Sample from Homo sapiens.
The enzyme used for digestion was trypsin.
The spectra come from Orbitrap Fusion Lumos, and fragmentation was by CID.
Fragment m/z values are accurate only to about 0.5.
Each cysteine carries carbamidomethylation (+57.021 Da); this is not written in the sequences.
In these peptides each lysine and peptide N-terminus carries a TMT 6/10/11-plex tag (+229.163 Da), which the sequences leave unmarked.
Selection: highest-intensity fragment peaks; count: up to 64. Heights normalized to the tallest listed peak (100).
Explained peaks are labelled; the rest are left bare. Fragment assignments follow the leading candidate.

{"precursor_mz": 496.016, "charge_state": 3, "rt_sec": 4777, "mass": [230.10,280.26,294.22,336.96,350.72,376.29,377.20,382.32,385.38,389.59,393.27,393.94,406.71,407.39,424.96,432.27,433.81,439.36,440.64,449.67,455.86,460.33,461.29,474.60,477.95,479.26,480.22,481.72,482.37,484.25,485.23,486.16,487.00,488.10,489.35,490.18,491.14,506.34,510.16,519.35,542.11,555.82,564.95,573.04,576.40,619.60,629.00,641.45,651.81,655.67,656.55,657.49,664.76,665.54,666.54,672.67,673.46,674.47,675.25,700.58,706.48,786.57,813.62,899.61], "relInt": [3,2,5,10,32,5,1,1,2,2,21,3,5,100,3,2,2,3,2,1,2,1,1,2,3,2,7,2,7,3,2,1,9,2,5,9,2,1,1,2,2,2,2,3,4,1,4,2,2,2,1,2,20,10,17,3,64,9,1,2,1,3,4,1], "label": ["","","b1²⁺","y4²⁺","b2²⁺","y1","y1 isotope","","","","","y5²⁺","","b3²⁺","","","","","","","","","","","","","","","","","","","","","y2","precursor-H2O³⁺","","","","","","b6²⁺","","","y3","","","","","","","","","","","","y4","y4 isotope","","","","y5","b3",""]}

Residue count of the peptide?
The peptide has 7 residues.

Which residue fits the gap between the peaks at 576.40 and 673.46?
The spacing comes out at 97.06. That corresponds to proline (P), residue mass 97.05.

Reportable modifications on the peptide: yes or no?
None.

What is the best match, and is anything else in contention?
KLLPSLK
Assignment confidence: 0.99
Other contenders: n/a

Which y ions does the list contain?
y1, y2, y3, y4 and y5.

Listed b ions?
b1, b2, b3 and b6.

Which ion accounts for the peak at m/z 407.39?
m/z 407.39: b3²⁺, the first 3 residues (KLL), charge 2+.

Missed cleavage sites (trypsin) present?
1, namely after K1.